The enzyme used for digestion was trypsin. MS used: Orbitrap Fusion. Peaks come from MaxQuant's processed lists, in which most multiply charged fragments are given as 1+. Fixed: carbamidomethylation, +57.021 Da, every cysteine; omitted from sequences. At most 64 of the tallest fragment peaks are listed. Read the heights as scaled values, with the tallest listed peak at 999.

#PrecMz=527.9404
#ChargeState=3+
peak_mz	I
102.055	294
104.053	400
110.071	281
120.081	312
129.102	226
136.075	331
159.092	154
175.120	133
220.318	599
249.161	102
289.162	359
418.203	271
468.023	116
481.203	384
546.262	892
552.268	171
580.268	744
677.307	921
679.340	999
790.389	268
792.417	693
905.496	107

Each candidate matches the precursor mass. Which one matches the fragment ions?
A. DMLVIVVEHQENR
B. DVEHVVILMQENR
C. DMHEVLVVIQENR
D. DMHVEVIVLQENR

B, i.e. DVEHVVILMQENR.

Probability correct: 0.99
Interpreted peaks: Imm-E (102.06) | Imm-M (104.05) | Imm-H (110.07) | y1 (175.12) | y2 (289.16) | y3 (418.20) | b4 (481.20) | y4 (546.26) | b5 (580.27) | y5 (677.31) | b6 (679.34) | y6 (790.39) | b7 (792.42) | b8 (905.50)